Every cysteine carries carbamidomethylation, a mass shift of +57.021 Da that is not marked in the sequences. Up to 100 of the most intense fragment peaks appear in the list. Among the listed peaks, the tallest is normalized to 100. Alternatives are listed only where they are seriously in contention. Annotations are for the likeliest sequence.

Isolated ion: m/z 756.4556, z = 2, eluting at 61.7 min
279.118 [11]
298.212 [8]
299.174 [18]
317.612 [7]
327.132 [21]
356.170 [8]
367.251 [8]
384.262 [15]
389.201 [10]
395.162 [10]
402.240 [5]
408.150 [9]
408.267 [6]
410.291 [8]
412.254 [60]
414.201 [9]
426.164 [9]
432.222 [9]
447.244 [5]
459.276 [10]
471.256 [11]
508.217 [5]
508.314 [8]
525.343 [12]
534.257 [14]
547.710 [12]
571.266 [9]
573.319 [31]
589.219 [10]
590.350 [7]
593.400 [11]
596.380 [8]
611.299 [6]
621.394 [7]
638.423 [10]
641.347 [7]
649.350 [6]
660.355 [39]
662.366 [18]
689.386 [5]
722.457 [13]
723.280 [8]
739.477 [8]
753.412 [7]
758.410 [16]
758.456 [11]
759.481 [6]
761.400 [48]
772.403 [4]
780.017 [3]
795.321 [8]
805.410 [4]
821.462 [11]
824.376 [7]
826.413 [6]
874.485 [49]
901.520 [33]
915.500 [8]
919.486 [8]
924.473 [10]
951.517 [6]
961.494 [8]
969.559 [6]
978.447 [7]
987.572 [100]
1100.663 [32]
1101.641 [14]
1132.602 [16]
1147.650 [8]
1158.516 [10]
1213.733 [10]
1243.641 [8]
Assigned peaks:
  573.319 y5
  660.355 y6 +S
  761.400 y7 +T
  874.485 y8 +L
  987.572 y9 +L
  1100.663 y10 +I
  1213.733 y11 +L
  299.174 b3 +ALN
  412.254 b4 +L
  525.343 b5 +I
  638.423 b6 +L
  969.559 y9-18
  508.314 b5-17
  621.394 b6-17
  1147.650 b11-18
  384.262 a4
Assignment: ALNLILLTSPELSK
Conf.: almost certain
Formula: C69H122N16O21; Calculated monoisotopic mass: 1510.8970 Da; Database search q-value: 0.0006; Precursor neutral mass: 1510.897 Da; Stretches of unproven order: A1-N3, P10-K14

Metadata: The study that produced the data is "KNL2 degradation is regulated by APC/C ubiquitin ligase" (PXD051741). Sample source (organism): Arabidopsis thaliana. Conditions of this sample: extract: IgG bead affinity purification, in-gel tryptic digest. Protease for the digest: trypsin. Data were collected on maXis.